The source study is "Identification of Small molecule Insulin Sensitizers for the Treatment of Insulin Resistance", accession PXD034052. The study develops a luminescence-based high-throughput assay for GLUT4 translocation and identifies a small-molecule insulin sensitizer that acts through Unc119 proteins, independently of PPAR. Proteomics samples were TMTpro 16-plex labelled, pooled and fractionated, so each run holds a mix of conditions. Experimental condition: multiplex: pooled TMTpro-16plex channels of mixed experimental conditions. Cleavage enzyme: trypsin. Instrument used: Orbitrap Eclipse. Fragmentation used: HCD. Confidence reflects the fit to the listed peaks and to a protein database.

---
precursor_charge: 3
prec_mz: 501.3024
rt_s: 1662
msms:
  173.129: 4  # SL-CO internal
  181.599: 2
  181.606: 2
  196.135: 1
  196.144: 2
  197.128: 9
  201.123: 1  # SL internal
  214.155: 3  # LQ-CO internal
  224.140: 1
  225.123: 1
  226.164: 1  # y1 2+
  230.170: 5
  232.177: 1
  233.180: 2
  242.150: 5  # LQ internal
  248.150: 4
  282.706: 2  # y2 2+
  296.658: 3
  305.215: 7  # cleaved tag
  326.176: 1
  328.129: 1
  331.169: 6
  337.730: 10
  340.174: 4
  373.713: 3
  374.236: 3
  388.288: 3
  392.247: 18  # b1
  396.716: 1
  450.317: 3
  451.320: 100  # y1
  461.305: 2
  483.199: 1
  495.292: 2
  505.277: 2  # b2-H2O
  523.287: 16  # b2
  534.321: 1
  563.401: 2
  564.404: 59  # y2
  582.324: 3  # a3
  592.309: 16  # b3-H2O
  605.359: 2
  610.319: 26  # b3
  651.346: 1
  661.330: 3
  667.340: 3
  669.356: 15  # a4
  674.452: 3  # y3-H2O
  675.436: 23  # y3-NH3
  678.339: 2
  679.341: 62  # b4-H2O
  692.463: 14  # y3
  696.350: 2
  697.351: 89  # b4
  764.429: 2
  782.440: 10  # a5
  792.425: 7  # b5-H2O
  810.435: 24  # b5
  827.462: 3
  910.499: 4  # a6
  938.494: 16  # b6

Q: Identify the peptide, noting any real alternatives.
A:
1) (tmtpro)-SMSSLQIK(tmtpro) (very strong)

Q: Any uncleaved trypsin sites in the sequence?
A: Count: 0.

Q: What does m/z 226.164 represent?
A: Peak m/z 226.164 -> y1 2+: the last residue (K), charge 2+.

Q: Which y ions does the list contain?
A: y1, y2 and y3.